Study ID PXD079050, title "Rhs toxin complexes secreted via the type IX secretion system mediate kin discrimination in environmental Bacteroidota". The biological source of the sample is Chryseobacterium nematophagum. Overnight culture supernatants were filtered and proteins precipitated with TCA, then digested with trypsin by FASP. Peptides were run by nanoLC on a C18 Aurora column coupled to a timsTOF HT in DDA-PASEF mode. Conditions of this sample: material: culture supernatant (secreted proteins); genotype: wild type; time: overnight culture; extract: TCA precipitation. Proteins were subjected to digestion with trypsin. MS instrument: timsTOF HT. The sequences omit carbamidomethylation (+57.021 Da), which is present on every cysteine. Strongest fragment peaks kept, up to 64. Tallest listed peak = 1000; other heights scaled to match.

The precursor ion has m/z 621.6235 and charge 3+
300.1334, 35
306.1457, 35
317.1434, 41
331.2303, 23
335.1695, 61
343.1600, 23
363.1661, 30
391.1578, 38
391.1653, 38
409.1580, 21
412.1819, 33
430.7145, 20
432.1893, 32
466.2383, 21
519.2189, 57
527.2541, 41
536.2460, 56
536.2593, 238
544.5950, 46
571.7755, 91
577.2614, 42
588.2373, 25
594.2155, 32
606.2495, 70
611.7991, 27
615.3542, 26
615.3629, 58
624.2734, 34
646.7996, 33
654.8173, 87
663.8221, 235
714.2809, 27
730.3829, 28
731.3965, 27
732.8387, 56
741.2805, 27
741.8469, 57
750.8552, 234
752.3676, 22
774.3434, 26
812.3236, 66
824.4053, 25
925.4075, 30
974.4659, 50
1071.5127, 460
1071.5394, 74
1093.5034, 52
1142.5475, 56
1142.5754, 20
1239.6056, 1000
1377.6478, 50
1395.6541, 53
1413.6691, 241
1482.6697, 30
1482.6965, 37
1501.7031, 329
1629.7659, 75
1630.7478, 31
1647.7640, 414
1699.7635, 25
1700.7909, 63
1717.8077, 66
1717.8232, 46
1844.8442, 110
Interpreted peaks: [(331.2303, "y3"), (615.3629, "y5"), (730.3829, "y6"), (974.4659, "y8"), (1071.5127, "y9"), (536.2593, "y9^2"), (1142.5475, "y10"), (571.7755, "y10^2"), (1239.6056, "y11"), (663.8221, "y12^2"), (1413.6691, "y13"), (750.8552, "y14^2"), (1647.7640, "y15"), (363.1661, "b4"), (624.2734, "b7"), (527.2541, "y9-18^2"), (611.7991, "y11-17^2"), (654.8173, "y12-18^2"), (1395.6541, "y13-18"), (1482.6965, "y14-18"), (741.8469, "y14-18^2"), (1629.7659, "y15-18"), (1630.7478, "y15-17"), (1700.7909, "y16-18"), (432.1893, "b5-18"), (519.2189, "b6-18"), (606.2495, "b7-18"), (774.3434, "b9-18"), (335.1695, "a4"), (306.1457, "SAF internal"), (343.1600, "SSPA internal"), (594.2155, "PDEDH internal"), (741.2805, "PDEDHF internal")]
Call: GSAFSSSPAPDEDHFAIK (99%)
PTMs: none
Molecular formula: C82H119N21O29
Monoisotopic mass: 1861.8483 Da
Error: +0.2 ppm
Share of listed intensity explained: 72%
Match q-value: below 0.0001
Order not fixed by the main ion series: G1-A3, D11-E12, H14-F15, A16-K18